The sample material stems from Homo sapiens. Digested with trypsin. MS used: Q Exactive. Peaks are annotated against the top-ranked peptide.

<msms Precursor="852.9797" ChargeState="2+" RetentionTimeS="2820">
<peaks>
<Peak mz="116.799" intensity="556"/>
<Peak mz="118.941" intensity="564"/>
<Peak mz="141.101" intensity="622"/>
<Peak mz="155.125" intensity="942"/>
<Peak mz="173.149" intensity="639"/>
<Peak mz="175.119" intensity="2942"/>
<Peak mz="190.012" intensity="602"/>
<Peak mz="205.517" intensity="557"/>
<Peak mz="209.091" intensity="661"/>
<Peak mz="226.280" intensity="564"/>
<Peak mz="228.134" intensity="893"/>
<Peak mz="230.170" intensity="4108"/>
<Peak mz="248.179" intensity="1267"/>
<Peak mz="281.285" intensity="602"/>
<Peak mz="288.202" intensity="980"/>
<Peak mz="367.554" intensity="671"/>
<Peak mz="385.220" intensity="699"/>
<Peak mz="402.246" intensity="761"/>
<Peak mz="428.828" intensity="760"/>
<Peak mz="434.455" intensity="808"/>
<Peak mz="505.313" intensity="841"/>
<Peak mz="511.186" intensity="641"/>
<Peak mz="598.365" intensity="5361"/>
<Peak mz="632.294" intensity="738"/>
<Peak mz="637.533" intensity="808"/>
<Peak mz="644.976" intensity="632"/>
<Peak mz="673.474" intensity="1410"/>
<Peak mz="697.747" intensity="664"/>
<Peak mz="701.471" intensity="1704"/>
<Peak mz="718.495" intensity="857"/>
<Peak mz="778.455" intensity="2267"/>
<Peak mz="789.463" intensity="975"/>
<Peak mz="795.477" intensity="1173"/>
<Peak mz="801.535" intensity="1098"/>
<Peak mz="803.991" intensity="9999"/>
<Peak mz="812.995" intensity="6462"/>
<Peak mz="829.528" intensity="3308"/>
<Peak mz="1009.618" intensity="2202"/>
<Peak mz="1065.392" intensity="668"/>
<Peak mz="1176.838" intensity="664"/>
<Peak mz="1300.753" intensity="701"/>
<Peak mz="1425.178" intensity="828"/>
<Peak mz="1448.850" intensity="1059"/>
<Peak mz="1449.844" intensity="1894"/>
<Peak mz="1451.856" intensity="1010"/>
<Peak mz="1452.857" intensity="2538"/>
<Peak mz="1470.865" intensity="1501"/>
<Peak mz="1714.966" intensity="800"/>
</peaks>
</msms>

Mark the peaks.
{"175.119": "y(1)+", "288.202": "y(2)+", "402.246": "y(3)+", "598.365": "y(5)+", "701.471": "b(2)+", "829.528": "b(3)+", "385.220": "y(3)-NH3+", "778.455": "y(7)-H3PO4+", "1009.618": "b(5)-H3PO4+", "505.313": "b(5)-H3PO4++", "673.474": "a(2)+", "801.535": "a(3)+", "803.991": "precursor-H3PO4++", "228.134": "internal NI", "230.170": "tag ion"}

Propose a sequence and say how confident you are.
  (+229.16)-NK(+229.16)QPT(+79.97)PVNIR | 99%